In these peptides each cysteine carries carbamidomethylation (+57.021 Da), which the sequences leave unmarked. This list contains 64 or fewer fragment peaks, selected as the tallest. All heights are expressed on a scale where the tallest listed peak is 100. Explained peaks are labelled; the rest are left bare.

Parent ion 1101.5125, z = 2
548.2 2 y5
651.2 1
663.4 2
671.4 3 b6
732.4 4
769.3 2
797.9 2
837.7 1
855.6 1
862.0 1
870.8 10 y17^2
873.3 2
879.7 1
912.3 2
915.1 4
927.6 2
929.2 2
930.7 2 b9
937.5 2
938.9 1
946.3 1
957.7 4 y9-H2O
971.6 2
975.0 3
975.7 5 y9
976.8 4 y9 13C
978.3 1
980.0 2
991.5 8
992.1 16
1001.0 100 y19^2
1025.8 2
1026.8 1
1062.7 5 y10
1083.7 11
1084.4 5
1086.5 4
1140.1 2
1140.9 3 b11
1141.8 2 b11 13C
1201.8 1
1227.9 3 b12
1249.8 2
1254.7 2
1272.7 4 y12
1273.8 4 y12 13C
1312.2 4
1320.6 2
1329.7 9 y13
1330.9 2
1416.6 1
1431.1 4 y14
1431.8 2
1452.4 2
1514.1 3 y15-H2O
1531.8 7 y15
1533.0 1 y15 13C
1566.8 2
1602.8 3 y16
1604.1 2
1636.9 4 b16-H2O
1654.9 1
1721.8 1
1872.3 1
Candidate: SDPYHATTGPLSPSKDCGSPK
Posterior probability: 0.99
Molecular formula: C93H144N26O34S
Mass error: +2.1 ppm
Intensity explained: 62%
Bond coverage: 10 of 20
Organism: Mus musculus
Observed mass: 2201.010 Da
Stretches of unproven order: S1-D2, P3-Y4, P10-L11, P13-D16, C17-K21

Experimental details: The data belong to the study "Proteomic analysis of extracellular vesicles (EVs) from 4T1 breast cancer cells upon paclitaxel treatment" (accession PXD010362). Origin (species): Mus musculus. Sample conditions: strain: 4T1; material: extracellular vesicles; treatment: paclitaxel; time: 72 h; medium: EV-depleted medium with 5% FBS. Spectra from LTQ Orbitrap Elite. Fragment masses are of low resolution, good to about 0.5 m/z.